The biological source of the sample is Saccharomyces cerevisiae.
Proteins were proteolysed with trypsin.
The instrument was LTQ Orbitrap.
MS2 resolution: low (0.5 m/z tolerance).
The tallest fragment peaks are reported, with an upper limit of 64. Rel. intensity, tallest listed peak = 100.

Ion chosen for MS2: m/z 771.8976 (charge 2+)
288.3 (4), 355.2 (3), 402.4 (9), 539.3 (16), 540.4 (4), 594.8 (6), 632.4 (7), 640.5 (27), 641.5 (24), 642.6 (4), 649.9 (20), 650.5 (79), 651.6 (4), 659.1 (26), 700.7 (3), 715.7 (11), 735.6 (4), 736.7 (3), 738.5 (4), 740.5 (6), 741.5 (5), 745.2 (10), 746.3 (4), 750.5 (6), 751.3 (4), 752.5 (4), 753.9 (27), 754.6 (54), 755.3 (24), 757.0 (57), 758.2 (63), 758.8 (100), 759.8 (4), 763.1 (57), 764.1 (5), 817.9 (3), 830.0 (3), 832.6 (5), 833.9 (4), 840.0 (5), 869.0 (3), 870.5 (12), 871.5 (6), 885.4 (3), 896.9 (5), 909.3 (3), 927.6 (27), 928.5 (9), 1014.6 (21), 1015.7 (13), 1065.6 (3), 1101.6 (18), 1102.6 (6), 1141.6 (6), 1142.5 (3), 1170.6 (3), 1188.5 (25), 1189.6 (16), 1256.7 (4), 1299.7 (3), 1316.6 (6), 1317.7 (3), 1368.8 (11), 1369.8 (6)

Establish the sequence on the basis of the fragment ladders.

For the precursor at m/z 771.8976 in charge state 2+, the neutral mass is 1541.781 Da.

Start at 19.018 (water plus a proton) and follow the y series from the C-terminus:
y2 288.3: +269.3 = possibly L/I + R (order not shown)
y3 402.4: +114.1 = N
y4 539.3: +136.9 = H
y5 640.5: +101.2 = T
y7 870.5: +230.0 = possibly D + D, or E + T, or M + V (order not shown)
y8 927.6: +57.1 = G
y9 1014.6: +87.0 = S
y10 1101.6: +87.0 = S
y11 1188.5: +86.9 = S
y12 1316.6: +128.1 = K/Q
How far from the last y ion to MH+? 226.2 = possibly E + P, or L/I + L/I (order not shown)

Reading from the N-terminal end, the b series starts at a proton (1.007):
b? 355.2: +354.2 = an unresolved gap
b? 1141.6: +786.4 = an unresolved gap
b? 1368.8: +227.2 = possibly A + R, or K/Q + V, or L/I + N (order not shown)
Last b -> MH+ - H2O (whole peptide): 156.0 = R

Between the cleavages of b 1368.8 and y 288.3, by the precursor mass: 113.3 = L/I

These singly charged ions give only part of the sequence: (226.2 Da)(K/Q)SSSG(230.0 Da)THNLR. L = Leu or Ile.

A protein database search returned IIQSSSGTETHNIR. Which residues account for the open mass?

226.2: II, 226.168 by calculation
230.0: TE, 230.090 by calculation
Calculated mass 1541.780 Da; observed 1541.781 Da.

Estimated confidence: 99%
Peak assignments:
- 763.1: prec-H2O++
- 927.6: y8
- 640.5: y5
- 659.1: y12++
- 1188.5: y11
- 1014.6: y9
- 649.9: y12-H2O++
- 1101.6: y10
- 1189.6: y11 M+1
- 539.3: y4
- 1015.7: y9 M+1
- 870.5: y7
- 715.7: y13++
- 1368.8: b13
- 402.4: y3
- 928.5: y8 M+1
- 1102.6: y10 M+1
- 871.5: y7 M+1
- 1141.6: b11
- 1316.6: y12
- 1369.8: b13 M+1
- 594.8: y11++
- 540.4: y4 M+1
- 288.3: y2
- 1299.7: y12-NH3
- 1317.7: y12 M+1
- 355.2: b3
- 1170.6: y11-H2O
- 1142.5: b11 M+1